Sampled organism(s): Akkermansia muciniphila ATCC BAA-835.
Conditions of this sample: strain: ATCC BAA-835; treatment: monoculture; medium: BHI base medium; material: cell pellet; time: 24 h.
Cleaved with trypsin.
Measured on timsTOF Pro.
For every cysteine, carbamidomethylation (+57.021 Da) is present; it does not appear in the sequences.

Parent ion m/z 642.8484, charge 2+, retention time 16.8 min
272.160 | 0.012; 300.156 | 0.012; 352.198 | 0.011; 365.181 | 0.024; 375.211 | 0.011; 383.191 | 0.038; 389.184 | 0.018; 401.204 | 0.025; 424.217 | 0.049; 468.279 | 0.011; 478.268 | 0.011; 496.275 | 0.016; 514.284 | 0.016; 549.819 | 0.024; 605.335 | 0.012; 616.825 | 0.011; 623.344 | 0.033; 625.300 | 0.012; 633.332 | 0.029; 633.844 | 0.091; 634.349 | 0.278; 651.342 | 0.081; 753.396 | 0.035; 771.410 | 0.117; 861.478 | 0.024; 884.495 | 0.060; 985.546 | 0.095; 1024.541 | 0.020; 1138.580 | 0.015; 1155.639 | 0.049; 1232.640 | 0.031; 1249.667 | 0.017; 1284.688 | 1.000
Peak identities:
| m/z | ion |
|---|---|
| 424.217 | y3 |
| 634.349 | y5 |
| 771.410 | y6 |
| 884.495 | y7 |
| 985.546 | y8 |
| 549.819 | y9²⁺ |
| 1155.639 | y10 |
| 300.156 | b3 |
| 401.204 | b4 |
| 514.284 | b5 |
| 651.342 | b6 |
| 861.478 | b8 |
| 1024.541 | b9 |
| 1138.580 | b10 |
| 383.191 | b4-H2O |
| 496.275 | b5-H2O |
| 633.332 | b6-H2O |
| 272.160 | a3 |
| 623.344 | a6 |
| 633.844 | precursor-H2O²⁺ |
| 1284.688 | precursor |
| 352.198 | int TLH |
Peptide call: EGITLHPIYNK
Match probability: 99%
Next best: none in contention
Chemical formula: C59H93N15O17 | Explained intensity: 92% | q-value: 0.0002 | Organism: Akkermansia muciniphila | Peptide ends: one end was not made by the enzyme | Order taken from the database: P7-I8